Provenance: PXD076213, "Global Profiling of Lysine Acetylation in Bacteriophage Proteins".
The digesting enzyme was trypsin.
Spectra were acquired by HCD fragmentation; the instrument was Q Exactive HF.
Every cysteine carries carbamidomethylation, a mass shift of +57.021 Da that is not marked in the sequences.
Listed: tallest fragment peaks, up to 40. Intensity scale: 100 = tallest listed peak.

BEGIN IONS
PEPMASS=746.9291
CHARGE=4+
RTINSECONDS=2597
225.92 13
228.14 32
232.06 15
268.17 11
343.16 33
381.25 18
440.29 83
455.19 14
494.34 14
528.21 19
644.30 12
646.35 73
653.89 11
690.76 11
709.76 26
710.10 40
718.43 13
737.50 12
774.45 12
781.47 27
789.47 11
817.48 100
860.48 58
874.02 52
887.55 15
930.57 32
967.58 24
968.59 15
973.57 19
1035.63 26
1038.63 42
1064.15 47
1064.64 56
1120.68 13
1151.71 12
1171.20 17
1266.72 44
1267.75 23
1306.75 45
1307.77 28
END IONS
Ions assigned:
y_6 646.35
y_8 860.48
y_9 973.57
y_12 1306.75
y_12++ 653.89
y_16++ 817.48
y_17++ 874.02
y_18++ 930.57
y_20++ 1035.63
y_20+++ 690.76
y_21++ 1064.15
y_21+++ 709.76
y_22++ 1120.68
y_23++ 1171.20
b_7 644.30
b_6-NH3 528.21
internal IGP 268.17
internal IGPI 381.25
internal PILLG 494.34
y_21+++ isotope 710.10
Possible sequences:
  ATSGNNVTIGPILLGAAKPVHILTPTATTR, probability 90%
Calculated mass: 2983.6819 Da
Precursor mass error: +1.8 ppm
Backbone bonds with an ion: 11 of 29
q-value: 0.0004
Another precursor seems to contribute: NIDIATELALPPVK, 2+, precursor 747.43. Ions: b_2 228.14, b_3 343.16, y_4 440.29, y_9 967.58, y_10 1038.63, y_11 1151.71